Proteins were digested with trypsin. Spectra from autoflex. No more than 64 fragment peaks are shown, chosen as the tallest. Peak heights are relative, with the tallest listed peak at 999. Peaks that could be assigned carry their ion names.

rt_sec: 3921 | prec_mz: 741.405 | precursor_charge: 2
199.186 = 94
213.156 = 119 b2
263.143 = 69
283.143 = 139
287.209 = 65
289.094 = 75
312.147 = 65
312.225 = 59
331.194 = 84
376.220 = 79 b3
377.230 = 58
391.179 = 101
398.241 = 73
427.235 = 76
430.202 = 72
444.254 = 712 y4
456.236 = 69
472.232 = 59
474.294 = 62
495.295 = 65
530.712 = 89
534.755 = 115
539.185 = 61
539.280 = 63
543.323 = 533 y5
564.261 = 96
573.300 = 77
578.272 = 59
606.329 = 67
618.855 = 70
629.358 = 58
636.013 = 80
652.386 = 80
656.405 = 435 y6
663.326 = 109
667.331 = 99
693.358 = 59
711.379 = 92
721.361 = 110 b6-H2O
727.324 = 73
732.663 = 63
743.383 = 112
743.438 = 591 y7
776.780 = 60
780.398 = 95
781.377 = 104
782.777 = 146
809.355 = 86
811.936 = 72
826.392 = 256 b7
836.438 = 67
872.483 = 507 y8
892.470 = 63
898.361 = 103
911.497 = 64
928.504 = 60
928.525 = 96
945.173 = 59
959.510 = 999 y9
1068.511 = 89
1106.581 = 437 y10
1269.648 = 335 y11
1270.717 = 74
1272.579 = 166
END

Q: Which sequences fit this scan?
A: VLYFSESLVPTAR
Confidence: 0.99
Other candidates: none close

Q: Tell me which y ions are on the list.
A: y4, y5, y6, y7, y8, y9, y10 and y11.

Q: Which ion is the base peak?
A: Ion: y9. m/z: 959.510. Corresponds to the last 9 residues (SESLVPTAR), charge 1+.

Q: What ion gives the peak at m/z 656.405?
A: m/z 656.405, ion y6, the last 6 residues (LVPTAR), charge 1+.

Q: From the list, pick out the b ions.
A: b2, b3 and b7.